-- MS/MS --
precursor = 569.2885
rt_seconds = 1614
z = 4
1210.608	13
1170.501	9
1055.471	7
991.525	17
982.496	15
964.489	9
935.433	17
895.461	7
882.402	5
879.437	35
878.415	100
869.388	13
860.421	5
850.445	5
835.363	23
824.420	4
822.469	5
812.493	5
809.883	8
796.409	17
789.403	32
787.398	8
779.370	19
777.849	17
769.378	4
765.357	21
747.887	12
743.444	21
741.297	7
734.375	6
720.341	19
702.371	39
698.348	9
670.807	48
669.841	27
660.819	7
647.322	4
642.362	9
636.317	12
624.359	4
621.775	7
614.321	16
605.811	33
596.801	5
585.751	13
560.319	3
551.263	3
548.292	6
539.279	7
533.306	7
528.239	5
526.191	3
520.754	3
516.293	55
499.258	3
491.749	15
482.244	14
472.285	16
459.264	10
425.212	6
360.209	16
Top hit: LTGK[Carbamidomethyl]HETASIDQFSWGVANR
Conf.: 35%
Not ruled out: LTGKHE[Carbamidomethyl]TASIDQFSWGVANR [15%]; LTGKH[Carbamidomethyl]ETASIDQFSWGVANR [10%]; [Carbamidomethyl]-LTGKHETASIDQFSWGVANR [10%]
Fragment matches (top candidate): y5 at 516.29; y6 at 702.37; b11++ at 605.81; y7 at 789.40; b12++ at 669.84; b9++ at 491.75; b9 at 982.50; b11 at 1210.61; y4 at 459.26; b9-H2O at 964.49; b10-H2O++ at 539.28; b12-H2O++ at 660.82; b8 at 895.46; b10++ at 548.29; b13-H2O++ at 734.38; b11-H2O++ at 596.80; b7 at 824.42; y5-NH3 at 499.26

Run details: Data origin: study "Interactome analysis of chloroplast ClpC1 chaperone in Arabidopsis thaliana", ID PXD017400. Derived from Arabidopsis thaliana. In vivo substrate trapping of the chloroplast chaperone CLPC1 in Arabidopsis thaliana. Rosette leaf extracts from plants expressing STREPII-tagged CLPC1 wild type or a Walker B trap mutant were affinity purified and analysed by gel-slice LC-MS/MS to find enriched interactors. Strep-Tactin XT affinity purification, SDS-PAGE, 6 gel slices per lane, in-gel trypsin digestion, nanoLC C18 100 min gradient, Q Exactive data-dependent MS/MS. The sample: material: rosette leaf, StrepTactin affinity eluate. Proteins were cut into peptides with trypsin. MS instrument: Q Exactive.